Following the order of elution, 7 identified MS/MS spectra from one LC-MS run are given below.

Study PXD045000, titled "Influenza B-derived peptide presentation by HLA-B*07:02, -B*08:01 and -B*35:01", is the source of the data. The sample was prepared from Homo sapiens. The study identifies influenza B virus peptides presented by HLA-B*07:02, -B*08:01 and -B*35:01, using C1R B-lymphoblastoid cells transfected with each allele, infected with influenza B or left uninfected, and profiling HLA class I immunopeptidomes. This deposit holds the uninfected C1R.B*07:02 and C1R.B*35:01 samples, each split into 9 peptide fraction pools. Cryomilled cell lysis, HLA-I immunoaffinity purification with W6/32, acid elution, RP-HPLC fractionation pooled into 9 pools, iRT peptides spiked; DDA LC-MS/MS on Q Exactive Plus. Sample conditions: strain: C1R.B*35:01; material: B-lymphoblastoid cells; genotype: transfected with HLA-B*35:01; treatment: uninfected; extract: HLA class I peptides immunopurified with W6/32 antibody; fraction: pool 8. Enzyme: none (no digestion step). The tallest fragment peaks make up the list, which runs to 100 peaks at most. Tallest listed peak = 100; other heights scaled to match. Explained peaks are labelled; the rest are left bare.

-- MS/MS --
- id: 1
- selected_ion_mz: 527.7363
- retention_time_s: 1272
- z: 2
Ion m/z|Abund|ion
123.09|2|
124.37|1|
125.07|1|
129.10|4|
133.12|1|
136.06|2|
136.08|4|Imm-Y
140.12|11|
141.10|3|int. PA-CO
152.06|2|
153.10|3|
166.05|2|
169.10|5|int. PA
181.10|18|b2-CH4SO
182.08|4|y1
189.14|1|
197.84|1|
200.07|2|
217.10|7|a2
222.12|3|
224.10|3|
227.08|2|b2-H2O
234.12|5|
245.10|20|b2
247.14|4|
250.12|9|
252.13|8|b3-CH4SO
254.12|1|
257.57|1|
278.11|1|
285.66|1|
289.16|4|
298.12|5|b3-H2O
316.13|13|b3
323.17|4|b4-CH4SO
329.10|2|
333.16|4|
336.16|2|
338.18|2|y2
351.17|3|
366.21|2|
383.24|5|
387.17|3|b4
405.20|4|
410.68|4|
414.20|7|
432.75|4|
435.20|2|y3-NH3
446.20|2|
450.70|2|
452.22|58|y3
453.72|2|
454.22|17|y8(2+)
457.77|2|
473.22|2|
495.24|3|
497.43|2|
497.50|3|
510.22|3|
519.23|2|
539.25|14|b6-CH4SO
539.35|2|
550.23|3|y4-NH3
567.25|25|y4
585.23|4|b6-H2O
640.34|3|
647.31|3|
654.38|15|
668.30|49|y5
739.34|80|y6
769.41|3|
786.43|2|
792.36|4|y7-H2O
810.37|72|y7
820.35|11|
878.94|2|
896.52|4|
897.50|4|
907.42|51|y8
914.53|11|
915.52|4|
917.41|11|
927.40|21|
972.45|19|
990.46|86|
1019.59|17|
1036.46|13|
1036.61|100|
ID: M[+15.9949]PAATDNRY
Chance of being right: 99%

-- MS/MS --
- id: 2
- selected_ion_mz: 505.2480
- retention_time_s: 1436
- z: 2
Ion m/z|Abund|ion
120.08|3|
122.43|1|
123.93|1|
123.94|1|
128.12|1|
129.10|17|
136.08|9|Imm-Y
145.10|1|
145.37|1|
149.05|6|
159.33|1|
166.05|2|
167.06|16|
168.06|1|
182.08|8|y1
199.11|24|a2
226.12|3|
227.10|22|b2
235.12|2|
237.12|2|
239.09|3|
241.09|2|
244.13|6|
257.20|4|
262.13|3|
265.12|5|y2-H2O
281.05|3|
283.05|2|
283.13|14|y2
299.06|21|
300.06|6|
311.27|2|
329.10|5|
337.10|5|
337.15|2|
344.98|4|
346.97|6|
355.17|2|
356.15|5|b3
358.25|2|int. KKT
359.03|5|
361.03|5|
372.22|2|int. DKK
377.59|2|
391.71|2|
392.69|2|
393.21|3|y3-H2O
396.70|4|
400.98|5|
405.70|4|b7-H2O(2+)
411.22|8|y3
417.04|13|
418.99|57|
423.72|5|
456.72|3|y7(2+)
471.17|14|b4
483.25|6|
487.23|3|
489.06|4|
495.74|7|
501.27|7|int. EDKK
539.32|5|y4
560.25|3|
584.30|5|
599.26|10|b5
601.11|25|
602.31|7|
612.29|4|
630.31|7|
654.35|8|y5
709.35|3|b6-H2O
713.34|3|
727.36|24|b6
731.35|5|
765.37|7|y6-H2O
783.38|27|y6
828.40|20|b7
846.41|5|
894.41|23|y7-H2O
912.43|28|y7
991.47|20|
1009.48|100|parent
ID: PEEDKKTY
Chance of being right: 99%

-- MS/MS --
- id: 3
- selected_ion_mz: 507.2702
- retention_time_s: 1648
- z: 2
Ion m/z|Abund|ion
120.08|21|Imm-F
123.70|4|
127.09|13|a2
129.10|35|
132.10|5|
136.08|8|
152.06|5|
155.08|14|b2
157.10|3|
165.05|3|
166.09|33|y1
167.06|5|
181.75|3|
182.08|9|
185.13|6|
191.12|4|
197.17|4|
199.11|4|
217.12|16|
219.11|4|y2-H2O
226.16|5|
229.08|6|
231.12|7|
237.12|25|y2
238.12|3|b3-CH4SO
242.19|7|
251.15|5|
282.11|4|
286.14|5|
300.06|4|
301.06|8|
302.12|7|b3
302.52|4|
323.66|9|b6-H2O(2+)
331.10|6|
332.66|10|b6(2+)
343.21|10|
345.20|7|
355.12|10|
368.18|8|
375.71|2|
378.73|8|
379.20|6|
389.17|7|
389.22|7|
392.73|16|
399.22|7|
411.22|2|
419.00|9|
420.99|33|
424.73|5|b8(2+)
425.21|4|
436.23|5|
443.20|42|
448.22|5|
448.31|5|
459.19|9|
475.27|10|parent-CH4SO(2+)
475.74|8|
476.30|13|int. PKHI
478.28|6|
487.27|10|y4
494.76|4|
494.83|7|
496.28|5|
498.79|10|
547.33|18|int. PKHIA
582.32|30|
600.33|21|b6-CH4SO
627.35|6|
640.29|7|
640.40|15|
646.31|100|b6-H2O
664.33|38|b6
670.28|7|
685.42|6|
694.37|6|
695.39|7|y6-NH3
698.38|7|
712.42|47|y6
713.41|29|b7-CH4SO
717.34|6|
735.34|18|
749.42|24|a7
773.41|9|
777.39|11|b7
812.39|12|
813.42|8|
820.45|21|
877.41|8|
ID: GPM[+15.9949]PKHIAF
Chance of being right: 99%

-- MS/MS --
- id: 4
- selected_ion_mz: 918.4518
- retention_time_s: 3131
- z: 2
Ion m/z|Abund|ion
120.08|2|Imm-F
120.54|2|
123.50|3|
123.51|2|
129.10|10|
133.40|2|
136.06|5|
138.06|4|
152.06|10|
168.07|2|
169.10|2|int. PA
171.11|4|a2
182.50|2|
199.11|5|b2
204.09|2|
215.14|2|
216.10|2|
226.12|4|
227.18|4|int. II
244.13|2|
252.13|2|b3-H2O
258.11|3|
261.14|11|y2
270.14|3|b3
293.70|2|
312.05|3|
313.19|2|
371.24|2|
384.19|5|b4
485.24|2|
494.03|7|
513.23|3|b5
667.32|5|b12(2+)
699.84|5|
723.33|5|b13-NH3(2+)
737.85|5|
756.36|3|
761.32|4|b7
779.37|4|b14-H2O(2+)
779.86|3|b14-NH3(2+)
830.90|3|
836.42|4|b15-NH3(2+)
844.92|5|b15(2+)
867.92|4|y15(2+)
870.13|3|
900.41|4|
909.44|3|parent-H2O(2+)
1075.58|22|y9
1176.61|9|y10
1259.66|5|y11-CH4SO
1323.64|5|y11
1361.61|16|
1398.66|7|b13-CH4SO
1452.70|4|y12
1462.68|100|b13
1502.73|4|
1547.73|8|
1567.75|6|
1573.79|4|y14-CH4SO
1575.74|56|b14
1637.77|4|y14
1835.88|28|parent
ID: TPANEM[+15.9949]TPTRFAEIIE
Chance of being right: 99%

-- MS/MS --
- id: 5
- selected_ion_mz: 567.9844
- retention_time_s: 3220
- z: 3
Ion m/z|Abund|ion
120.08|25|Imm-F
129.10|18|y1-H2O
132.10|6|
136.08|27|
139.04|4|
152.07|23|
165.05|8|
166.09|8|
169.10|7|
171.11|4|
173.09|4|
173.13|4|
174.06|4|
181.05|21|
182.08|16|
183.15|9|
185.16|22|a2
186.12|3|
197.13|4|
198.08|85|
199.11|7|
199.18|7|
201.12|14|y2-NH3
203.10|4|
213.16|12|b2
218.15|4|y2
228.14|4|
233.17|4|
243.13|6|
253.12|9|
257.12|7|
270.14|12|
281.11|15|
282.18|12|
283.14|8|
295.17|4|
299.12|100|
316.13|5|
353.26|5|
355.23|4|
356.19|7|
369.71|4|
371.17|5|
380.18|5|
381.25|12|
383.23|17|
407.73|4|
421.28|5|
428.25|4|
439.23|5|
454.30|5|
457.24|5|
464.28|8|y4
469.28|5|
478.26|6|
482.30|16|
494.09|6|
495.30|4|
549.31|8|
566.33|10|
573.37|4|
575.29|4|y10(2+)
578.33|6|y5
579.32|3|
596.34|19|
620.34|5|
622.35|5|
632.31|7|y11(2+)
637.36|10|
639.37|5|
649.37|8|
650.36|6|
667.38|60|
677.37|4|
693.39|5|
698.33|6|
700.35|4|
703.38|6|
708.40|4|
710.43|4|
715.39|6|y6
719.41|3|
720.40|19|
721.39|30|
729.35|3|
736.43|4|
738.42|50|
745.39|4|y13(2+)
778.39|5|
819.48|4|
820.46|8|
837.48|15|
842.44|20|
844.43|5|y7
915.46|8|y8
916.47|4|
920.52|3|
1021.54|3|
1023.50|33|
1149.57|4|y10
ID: LVIINSFAEHNFVAK
Chance of being right: 90%

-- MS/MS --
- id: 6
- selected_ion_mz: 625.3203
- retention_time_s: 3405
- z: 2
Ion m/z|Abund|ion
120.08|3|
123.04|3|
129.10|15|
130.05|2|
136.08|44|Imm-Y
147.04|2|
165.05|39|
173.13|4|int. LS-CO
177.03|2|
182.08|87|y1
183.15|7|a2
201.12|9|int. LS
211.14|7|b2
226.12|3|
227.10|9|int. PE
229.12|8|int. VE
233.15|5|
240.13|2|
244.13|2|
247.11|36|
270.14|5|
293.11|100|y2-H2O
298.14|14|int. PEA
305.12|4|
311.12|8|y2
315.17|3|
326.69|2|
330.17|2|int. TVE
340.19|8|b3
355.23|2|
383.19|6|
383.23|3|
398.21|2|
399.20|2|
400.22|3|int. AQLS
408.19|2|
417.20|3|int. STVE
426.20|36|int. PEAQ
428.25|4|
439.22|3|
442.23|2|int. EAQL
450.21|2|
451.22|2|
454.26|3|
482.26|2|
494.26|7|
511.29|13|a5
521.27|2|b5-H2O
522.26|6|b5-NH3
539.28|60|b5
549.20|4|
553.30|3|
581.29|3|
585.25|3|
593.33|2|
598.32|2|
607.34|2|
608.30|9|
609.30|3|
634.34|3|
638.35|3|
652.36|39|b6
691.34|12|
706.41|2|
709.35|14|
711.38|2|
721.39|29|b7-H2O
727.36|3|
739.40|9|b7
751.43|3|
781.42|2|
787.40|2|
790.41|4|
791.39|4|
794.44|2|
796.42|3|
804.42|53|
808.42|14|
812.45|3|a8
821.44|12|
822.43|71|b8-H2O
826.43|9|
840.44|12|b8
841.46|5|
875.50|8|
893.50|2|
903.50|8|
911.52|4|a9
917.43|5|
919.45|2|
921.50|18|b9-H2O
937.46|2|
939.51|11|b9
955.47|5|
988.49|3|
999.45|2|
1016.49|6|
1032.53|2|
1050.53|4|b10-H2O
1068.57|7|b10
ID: LPEAQLSTVEY
Chance of being right: 98%

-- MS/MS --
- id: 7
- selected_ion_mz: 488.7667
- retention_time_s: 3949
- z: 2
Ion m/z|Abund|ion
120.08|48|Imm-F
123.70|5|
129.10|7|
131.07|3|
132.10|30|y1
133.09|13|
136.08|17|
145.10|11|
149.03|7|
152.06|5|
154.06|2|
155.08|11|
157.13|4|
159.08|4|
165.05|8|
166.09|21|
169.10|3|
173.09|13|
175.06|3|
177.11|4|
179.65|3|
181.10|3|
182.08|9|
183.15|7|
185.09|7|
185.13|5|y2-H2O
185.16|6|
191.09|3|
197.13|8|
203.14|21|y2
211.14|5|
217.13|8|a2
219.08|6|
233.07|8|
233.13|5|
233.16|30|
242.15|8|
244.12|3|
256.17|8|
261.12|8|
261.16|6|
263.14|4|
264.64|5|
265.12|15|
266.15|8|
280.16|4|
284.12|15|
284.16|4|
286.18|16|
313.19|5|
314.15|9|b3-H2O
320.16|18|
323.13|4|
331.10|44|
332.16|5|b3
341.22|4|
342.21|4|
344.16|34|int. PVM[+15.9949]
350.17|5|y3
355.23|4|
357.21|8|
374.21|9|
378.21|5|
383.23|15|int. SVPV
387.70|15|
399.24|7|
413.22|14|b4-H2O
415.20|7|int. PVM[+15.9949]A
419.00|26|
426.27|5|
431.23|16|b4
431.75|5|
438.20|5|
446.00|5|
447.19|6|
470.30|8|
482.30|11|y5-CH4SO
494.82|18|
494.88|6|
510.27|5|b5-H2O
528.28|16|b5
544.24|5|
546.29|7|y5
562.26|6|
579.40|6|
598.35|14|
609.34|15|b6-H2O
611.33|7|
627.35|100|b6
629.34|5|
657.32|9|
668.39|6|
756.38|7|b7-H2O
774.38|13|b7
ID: FPSVPVM[+15.9949]AL
Chance of being right: 95%
Another precursor seems to contribute: TALALQLVM[+15.9949] (2+), giving b2 173.09, y2 265.12, b3 286.18, b4 357.21, y3 378.21, b5 470.30, b6 598.35